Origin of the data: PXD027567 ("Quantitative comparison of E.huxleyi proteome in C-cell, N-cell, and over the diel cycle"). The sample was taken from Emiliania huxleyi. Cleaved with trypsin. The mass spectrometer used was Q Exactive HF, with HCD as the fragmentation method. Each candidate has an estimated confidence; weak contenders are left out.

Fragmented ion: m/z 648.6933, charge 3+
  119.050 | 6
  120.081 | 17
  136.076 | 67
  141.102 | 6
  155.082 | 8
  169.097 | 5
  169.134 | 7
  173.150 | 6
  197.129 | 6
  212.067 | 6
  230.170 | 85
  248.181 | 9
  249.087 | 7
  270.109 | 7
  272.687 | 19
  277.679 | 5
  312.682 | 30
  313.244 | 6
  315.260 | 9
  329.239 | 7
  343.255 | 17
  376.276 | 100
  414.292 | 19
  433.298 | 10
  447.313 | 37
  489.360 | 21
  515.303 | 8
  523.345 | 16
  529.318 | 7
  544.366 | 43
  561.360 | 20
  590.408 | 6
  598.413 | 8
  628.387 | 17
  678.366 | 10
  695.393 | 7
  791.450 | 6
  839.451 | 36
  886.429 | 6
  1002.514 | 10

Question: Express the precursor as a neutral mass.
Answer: 1943.058 Da, where the mass equals 3 times (m/z − 1.00728).

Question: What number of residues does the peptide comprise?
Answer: The peptide has 13 residues.

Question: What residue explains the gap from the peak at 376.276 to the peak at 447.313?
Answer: The residue mass of alanine (A) is 71.037, which matches the gap of 71.037.

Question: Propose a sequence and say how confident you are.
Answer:
  [TMT6plex]-LAFYDYIGNNPAK[TMT6plex] (0.99)

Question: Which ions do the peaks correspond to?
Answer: 376.276 is y1, 230.170 is whole tag, 136.076 is imm Y, 544.366 is y3, 447.313 is y2, 839.451 is b5, 561.360 is b3, 272.687 is y3²⁺, 414.292 is b2, 120.081 is imm F, 343.255 is b1, 1002.514 is b6, 315.260 is a1, 141.102 is int. PA-CO, 169.097 is int. PA

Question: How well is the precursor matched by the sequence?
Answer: The calculated m/z equals 648.6926; accordingly, the error equals +1.1 ppm.

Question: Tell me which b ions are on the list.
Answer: b1, b2, b3, b5 and b6.

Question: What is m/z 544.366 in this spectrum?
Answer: m/z 544.366 represents y3, namely the last 3 residues (PAK), charge 1+.

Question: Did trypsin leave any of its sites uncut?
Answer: It has none.